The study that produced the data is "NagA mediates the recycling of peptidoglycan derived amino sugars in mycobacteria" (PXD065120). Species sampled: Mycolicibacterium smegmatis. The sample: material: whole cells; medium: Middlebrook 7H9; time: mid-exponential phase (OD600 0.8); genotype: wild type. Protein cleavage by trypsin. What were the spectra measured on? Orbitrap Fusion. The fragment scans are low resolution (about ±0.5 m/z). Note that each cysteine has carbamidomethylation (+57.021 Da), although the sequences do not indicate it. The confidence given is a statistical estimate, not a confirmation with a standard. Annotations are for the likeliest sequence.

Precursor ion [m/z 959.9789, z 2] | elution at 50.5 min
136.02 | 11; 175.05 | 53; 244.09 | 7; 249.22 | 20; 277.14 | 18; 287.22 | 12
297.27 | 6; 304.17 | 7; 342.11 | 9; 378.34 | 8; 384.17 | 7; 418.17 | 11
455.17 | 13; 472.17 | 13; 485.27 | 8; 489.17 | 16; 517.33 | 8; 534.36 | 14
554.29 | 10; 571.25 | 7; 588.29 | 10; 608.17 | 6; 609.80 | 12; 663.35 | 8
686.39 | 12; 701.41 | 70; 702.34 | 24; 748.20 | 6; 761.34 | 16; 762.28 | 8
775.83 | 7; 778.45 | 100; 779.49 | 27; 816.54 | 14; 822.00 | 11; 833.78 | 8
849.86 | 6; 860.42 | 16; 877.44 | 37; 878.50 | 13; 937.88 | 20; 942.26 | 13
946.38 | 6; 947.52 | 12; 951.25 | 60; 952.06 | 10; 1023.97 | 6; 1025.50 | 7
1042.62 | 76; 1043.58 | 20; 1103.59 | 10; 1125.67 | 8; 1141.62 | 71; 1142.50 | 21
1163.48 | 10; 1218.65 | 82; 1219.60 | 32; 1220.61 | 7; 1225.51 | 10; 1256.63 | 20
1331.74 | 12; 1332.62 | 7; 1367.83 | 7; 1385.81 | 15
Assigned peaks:
| m/z | ion |
|---|---|
| 778.45 | b6 |
| 1218.65 | b10 |
| 1042.62 | y9 |
| 1141.62 | y10 |
| 701.41 | y6 |
| 951.25 | parent-H2O^2 |
| 175.05 | y1 |
| 877.44 | b7 |
| 1219.60 | b10 13C |
| 779.49 | b6 13C |
| 702.34 | y6 13C |
| 1142.50 | y10 13C |
| 1256.63 | y11 |
| 249.22 | a2 |
| 1043.58 | y9 13C |
| 277.14 | b2 |
| 489.17 | y4 |
| 761.34 | b6-NH3 |
| 860.42 | b7-NH3 |
| 1385.81 | y12 |
| 534.36 | b4 |
| 816.54 | y7 |
| 472.17 | y4-NH3 |
| 1331.74 | b11 |
| 287.22 | y2-NH3 |
| 609.80 | b10^2 |
| 822.00 | y14^2 |
| 418.17 | y3 |
| 588.29 | y5 |
| 1103.59 | b9 |
| 378.34 | b3 |
| 663.35 | b5 |
| 762.28 | b6-NH3 13C |
| 517.33 | b4-NH3 |
| 1025.50 | y9-NH3 |
| 304.17 | y2 |
| 1332.62 | b11 13C |
Call: YLTREDVPEDIVANER - 99%
Chemical formula: C82H131N23O30
Explained intensity: 80%
Bonds covered: 13 of 15
Species: Mycolicibacterium smegmatis
Residues whose order the peaks leave open: Y1-L2, P8-E9